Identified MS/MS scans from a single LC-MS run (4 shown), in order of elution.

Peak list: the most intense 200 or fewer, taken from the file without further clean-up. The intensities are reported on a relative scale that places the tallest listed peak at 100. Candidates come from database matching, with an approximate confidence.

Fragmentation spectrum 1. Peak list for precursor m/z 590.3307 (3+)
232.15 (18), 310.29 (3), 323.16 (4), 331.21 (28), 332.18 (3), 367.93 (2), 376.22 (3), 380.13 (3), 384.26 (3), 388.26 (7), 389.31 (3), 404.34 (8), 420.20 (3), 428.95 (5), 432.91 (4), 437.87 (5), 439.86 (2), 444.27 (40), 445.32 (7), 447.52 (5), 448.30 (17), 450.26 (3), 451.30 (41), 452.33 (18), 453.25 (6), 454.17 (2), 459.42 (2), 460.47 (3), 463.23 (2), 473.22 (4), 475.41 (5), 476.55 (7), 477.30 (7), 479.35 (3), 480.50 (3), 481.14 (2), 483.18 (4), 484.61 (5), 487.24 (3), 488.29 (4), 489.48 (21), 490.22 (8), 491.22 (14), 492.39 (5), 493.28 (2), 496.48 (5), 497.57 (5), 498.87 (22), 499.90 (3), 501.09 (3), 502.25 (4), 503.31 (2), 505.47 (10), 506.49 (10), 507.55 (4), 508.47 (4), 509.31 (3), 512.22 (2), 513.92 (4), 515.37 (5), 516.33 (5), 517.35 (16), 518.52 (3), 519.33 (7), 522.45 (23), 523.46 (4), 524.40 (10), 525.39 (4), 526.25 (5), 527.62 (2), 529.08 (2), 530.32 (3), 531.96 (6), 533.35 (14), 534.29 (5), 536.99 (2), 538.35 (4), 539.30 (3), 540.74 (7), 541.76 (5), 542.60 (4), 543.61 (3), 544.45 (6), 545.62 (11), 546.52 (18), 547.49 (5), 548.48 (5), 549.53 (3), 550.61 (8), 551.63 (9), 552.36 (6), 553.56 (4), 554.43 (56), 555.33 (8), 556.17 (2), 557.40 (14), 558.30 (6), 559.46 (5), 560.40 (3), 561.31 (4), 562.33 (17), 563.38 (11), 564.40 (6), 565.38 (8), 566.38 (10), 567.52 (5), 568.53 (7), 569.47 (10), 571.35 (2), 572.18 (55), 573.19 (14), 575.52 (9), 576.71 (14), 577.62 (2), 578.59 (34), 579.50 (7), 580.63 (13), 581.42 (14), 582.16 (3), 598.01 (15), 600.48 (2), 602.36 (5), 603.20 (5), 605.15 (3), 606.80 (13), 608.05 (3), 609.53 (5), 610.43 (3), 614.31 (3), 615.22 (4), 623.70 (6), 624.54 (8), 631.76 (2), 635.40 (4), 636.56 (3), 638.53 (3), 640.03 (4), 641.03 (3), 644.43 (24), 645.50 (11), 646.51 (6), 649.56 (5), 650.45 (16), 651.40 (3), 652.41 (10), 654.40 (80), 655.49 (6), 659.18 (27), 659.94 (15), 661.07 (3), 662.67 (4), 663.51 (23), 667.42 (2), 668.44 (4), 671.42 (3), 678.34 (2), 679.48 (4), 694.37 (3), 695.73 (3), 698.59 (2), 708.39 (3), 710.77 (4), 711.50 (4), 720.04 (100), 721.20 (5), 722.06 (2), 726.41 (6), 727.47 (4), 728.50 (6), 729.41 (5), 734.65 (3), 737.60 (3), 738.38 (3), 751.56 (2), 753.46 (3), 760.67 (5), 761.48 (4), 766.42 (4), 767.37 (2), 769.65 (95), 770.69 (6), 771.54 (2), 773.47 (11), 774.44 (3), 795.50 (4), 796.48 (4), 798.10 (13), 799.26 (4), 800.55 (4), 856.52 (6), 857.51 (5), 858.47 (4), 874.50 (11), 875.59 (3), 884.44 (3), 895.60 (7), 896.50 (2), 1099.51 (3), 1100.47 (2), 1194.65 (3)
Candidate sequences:
- (+304.21)-ALYNETESLLVGR 0.90
Modifications: a TMTpro tag on the N-terminus; Cleavages seen: 11 of 12; Observed mass: 1767.970 Da
Fragment assignments: 232.15 [y2], 331.21 [y3], 376.22 [b1], 444.27 [y4], 445.32 [y4+i], 498.87 [b6^2], 554.43 [b7-H2O^2], 557.40 [y5], 558.30 [y5+i], 598.01 [b8-H2O^2], 606.80 [b8^2], 644.43 [y6], 645.50 [y6+i], 652.41 [b3], 654.40 [b9-H2O^2], 663.51 [b9^2], 720.04 [b10^2], 766.42 [b4], 769.65 [b11^2], 773.47 [y7], 774.44 [y7+i], 798.10 [b12^2], 874.50 [y8], 875.59 [y8+i]

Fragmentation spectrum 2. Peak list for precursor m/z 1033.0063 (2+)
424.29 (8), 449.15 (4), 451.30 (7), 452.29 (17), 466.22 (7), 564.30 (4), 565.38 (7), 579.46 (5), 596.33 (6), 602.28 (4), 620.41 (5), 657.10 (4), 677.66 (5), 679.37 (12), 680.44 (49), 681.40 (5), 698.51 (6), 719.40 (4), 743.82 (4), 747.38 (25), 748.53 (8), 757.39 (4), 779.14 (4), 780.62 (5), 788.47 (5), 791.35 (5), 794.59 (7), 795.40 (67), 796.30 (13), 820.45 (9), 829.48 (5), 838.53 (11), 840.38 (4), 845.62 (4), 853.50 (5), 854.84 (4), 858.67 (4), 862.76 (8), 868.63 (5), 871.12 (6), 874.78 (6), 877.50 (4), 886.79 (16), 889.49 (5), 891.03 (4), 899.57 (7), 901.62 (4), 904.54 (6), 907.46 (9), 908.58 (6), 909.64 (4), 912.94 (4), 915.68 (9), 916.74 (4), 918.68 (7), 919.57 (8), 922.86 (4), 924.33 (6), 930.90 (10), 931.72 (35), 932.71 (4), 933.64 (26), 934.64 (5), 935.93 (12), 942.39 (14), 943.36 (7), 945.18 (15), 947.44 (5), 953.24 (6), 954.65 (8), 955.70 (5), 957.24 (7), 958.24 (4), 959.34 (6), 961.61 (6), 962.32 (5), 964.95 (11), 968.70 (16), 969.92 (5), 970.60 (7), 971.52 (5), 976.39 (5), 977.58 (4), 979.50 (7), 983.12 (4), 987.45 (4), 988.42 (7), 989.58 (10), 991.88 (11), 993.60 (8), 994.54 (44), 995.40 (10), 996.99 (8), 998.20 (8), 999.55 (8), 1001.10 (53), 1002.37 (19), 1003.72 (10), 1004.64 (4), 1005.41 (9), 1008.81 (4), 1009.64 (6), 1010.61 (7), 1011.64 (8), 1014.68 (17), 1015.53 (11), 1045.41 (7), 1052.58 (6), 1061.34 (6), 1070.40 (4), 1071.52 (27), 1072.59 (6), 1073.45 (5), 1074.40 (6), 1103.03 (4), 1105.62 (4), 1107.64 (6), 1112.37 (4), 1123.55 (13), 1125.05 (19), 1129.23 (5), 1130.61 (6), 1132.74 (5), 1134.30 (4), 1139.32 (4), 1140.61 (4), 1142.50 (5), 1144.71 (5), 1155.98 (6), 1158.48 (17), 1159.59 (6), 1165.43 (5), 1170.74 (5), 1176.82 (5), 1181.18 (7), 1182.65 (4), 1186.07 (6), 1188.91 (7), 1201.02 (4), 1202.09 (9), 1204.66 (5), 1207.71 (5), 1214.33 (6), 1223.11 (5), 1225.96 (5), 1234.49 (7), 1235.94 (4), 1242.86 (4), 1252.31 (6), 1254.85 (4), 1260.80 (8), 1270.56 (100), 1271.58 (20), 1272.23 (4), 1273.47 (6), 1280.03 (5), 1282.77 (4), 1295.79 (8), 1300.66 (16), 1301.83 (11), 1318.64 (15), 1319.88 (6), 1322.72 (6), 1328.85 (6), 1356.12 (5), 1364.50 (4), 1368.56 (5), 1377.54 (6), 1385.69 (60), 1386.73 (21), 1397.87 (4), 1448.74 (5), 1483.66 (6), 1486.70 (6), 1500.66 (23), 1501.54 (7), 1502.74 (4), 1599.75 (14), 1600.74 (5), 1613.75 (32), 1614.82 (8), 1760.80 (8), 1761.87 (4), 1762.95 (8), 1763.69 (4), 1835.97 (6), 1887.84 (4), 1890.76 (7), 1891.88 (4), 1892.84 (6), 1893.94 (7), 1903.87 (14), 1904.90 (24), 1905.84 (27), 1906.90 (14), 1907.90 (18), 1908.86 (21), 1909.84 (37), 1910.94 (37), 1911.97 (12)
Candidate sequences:
- (+304.21)-FLDDFESC(+57.02)PALYQR 0.99
Modifications: a TMTpro tag on the N-terminus and carbamidomethylation on C8; Cleavages seen: 11 of 13; Observed mass: 2063.998 Da
Fragment assignments: 424.29 [a1], 452.29 [b1], 466.22 [y3], 565.38 [b2], 680.44 [b3], 681.40 [b3+i], 747.38 [y6], 748.53 [y6+i], 795.40 [b4], 796.30 [b4+i], 907.46 [y7], 908.58 [y7+i], 942.39 [b5], 943.36 [b5+i], 994.54 [y8], 995.40 [y8+i], 1071.52 [b6], 1072.59 [b6+i], 1123.55 [y9], 1140.61 [b7-H2O], 1158.48 [b7], 1159.59 [b7+i], 1270.56 [y10], 1271.58 [y10+i], 1300.66 [b8-H2O], 1301.83 [b8-H2O+i], 1318.64 [b8], 1368.56 [y11-NH3], 1385.69 [y11], 1386.73 [y11+i], 1483.66 [y12-NH3], 1486.70 [b10], 1500.66 [y12], 1501.54 [y12+i], 1599.75 [b11], 1600.74 [b11+i], 1613.75 [y13], 1614.82 [y13+i], 1762.95 [b12]

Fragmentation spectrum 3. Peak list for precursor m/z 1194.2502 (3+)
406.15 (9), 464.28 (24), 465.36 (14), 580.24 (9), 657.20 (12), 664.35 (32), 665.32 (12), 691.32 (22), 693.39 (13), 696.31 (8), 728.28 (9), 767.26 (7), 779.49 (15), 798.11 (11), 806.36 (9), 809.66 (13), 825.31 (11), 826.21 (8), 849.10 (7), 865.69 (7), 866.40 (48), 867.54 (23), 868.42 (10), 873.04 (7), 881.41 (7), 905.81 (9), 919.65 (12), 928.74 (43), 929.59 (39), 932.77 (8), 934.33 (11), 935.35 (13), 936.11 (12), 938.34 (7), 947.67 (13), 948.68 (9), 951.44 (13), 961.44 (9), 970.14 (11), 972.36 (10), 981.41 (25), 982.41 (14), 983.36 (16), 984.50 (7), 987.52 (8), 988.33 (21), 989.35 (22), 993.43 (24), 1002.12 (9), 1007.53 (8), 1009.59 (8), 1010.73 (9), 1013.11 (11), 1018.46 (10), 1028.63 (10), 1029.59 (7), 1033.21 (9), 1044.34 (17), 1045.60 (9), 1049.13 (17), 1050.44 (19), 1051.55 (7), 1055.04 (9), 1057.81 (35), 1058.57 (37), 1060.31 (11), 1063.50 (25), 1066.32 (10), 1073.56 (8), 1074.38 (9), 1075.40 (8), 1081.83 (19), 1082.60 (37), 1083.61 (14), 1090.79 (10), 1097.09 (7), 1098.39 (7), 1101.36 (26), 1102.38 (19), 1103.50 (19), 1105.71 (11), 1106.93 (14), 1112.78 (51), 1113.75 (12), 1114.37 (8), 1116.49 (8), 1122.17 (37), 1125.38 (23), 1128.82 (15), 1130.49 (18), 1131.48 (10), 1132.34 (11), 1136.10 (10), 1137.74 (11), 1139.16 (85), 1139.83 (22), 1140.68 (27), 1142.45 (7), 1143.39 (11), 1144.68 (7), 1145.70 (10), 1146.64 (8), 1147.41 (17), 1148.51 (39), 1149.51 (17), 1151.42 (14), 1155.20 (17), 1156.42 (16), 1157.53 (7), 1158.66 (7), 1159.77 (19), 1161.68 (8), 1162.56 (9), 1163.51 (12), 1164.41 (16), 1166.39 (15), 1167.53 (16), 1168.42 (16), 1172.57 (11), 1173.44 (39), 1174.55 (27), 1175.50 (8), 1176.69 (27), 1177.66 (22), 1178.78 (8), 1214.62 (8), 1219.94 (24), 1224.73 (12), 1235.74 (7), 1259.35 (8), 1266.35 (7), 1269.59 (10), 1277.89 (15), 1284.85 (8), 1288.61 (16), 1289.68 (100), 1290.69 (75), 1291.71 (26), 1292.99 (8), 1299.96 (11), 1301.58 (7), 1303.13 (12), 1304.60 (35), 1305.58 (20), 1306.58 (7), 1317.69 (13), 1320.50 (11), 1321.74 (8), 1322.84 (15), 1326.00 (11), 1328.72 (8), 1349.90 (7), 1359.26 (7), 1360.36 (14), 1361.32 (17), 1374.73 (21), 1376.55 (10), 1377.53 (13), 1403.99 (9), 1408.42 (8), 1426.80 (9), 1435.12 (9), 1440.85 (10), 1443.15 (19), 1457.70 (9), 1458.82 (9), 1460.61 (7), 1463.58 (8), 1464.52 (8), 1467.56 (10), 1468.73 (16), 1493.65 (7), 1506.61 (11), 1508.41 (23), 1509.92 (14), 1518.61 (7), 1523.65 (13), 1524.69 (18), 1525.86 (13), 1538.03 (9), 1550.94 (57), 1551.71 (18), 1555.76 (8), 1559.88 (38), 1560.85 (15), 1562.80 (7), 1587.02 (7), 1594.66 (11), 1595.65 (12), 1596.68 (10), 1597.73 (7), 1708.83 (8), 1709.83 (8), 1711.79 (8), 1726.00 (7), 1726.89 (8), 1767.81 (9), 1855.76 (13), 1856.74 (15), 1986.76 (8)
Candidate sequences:
- (+304.21)-C(+57.02)LIDQELLSM(+15.99)ANFEEYIPLDSDTVSTTR 0.99
Modifications: a TMTpro tag on the N-terminus, carbamidomethylation on C1 and oxidation on M10; Cleavages seen: 16 of 27; Observed mass: 3579.729 Da
Fragment assignments: 464.28 [y4], 664.35 [y6], 665.32 [y6+i], 691.32 [b3], 779.49 [y7], 806.36 [b4], 866.40 [y8], 867.54 [y8+i], 981.41 [y9], 982.41 [y9+i], 1057.81 [b15^2], 1063.50 [b6], 1139.16 [b16^2], 1176.69 [b7], 1177.66 [b7+i], 1289.68 [b8], 1290.69 [b8+i], 1304.60 [y12], 1305.58 [y12+i], 1509.92 [b23^2], 1523.65 [b10], 1708.83 [b12], 1709.83 [b12+i], 1986.76 [y17]

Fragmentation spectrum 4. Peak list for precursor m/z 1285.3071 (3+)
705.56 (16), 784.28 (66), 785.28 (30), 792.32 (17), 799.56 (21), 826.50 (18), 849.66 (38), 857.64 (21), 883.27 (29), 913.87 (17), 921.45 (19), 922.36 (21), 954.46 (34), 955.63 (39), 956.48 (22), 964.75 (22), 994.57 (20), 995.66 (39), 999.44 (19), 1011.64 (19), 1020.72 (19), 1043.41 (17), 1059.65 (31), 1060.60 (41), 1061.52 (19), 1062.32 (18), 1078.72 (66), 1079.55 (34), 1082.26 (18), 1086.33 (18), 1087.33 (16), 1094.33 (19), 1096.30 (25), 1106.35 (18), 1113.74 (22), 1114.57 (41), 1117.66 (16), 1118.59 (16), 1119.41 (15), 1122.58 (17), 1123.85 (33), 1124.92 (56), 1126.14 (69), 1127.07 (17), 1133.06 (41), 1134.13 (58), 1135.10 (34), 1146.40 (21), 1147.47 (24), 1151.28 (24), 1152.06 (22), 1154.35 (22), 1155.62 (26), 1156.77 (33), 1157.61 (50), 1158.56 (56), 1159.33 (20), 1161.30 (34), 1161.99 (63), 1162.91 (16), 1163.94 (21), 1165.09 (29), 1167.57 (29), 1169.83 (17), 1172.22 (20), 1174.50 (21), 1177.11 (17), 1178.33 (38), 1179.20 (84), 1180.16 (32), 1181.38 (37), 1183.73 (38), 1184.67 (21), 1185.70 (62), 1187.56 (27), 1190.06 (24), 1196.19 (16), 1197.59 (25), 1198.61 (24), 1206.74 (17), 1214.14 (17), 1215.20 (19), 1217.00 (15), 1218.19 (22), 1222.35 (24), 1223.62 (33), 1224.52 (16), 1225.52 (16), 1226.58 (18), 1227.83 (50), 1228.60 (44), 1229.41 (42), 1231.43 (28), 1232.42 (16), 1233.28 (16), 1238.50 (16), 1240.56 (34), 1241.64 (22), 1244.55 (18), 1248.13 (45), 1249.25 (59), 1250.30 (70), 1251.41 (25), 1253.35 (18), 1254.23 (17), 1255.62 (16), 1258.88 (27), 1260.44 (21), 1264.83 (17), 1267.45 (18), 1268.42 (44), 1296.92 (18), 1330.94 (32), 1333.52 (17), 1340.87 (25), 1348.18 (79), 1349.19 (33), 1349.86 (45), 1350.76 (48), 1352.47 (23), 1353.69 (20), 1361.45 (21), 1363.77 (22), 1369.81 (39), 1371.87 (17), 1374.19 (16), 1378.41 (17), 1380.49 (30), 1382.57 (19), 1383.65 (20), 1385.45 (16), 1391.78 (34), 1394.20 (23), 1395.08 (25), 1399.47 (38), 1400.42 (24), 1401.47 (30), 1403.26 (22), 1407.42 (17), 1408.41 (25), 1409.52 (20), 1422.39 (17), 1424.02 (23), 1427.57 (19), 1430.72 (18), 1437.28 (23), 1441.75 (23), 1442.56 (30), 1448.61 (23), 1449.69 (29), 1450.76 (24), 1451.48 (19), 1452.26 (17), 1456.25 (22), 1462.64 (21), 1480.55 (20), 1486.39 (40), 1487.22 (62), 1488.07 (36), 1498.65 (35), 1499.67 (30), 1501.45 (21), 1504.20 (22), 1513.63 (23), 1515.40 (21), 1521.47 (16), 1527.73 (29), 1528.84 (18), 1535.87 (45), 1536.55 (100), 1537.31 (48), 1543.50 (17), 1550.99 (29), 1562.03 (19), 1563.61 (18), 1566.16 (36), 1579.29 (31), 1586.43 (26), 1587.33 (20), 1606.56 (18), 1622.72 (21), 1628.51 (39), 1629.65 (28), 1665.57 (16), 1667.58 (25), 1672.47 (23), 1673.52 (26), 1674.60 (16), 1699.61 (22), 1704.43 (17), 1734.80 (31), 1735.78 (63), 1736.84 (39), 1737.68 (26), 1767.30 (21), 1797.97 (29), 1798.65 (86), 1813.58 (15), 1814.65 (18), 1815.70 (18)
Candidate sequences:
- (+304.21)-K(+304.21)M(+15.99)DLIDLEDETIDAEVMNSLAVTMDDFR 0.90
Modifications: a TMTpro tag on the N-terminus, a TMTpro tag on K1 and oxidation on M2; Cleavages seen: 13 of 27; Observed mass: 3852.899 Da
Fragment assignments: 784.28 [y6], 785.28 [y6+i], 849.66 [b9^2 or y15^2], 883.27 [y7], 954.46 [y8], 999.44 [b3], 1078.72 [b13^2 or y19^2], 1114.57 [b14^2], 1268.42 [y11], 1340.87 [b6], 1350.76 [b18^2], 1371.87 [y24^2], 1394.20 [b19^2], 1399.47 [y12], 1400.42 [y12+i], 1486.39 [b21^2], 1498.65 [y13], 1499.67 [y13+i], 1535.87 [b22^2], 1586.43 [b23^2]

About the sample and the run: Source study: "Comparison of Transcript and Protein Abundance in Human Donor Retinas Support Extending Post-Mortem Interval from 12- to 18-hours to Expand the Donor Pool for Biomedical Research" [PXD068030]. The sample was obtained from Homo sapiens. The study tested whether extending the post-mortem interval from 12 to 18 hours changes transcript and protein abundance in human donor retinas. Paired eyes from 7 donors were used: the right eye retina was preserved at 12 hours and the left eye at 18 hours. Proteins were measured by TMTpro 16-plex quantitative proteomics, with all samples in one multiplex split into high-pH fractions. Sample conditions: material: retina (macular punch inferior to fovea); mixed in multiplex: post-mortem interval 12 h and 18 h, 7 donors; fraction: high pH fraction 24% acetonitrile. The digesting enzyme was trypsin. The mass spectrometer used was Orbitrap Eclipse, with CID as the fragmentation method. Fragment tolerance: 0.5 m/z.